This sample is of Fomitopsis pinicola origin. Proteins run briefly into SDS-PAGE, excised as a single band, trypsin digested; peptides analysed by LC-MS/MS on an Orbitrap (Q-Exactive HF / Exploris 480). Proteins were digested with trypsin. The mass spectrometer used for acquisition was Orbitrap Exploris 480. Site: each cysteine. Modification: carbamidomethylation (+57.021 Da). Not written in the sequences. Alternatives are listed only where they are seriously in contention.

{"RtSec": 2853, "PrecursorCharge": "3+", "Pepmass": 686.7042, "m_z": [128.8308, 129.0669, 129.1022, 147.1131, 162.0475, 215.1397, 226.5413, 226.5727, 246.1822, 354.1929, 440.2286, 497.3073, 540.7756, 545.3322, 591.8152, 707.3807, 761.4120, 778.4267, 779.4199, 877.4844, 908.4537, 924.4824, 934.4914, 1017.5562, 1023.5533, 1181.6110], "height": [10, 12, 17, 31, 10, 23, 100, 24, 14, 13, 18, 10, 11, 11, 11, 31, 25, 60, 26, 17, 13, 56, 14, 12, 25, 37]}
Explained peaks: 147.11 y(1) +K, 545.33 y(4) +RLE, 761.41 y(6) +TD, 924.48 y(7) +Y, 1023.55 y(8) +V, 1181.61 y(10) +GT, 440.23 b(4), 707.38 b(7) +PLG, 354.19 b(7)²⁺, 778.43 b(8) +A, 877.48 b(9) +V, 129.10 y(1)-H2O, 1017.56 b(11)-H2O, 129.07 int. GA
Leading candidate: RGEPPLGAVGTVYTDRLEK
Match confidence: 99%
Molecular formula: C90H148N26O29
Calculated mass: 2057.0906 Da
Explained intensity: 58%
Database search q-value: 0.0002
Protein match: FMN hydroxy acid dehydrogenase domain-containing protein (FOMPIDRAFT_1023862, S8E6K3)
Location: 26-44